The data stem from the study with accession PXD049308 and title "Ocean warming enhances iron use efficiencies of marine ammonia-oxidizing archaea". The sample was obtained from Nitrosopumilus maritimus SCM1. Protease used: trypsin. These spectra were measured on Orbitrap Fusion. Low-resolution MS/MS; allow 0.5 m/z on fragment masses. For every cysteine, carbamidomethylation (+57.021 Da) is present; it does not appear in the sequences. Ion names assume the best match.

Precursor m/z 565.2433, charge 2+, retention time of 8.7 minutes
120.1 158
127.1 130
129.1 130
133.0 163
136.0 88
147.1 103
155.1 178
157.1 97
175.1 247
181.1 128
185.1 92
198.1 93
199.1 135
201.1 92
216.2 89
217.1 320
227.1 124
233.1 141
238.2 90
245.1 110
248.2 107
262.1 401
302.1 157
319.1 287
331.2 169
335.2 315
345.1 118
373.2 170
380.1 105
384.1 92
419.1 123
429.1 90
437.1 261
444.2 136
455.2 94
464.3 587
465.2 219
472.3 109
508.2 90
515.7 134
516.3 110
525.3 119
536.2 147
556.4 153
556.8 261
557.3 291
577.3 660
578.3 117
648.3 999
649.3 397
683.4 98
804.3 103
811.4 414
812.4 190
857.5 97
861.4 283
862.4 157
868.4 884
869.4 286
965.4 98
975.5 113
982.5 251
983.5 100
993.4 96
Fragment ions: y1+ = 175.1; y2+ = 335.2; y3+ = 464.3; y4+ = 577.3; y5+ = 648.3; y6+ = 811.4; y7+ = 868.4; y8+ = 982.5; b2+ = 262.1; b3+ = 319.1; y1-H2O+ = 157.1; y8-NH3+ = 965.4; b2-NH3+ = 245.1; b3-NH3+ = 302.1; b5-NH3+ = 536.2; a1+ = 120.1; a5+ = 525.3; p-H2O++ = 556.4; Imm-Y = 136.0; y4+ iso1 = 578.3; y5+ iso1 = 649.3; y6+ iso1 = 812.4; y7+ iso1 = 869.4; y8+ iso1 = 983.5
Candidate sequences: {"M(ox)NGYAIECR": 0.99}
Mods: oxidation on M1
Molecular formula: C45H72N14O16S2
Precursor mass error: +2.5 ppm
Cleavages seen: 8 of 8
Source protein: Carbamoyl-phosphate synthase L chain ATP-binding (Nmar_0273, A9A341)
Precursor neutral mass: 1128.472 Da
Order taken from the database: none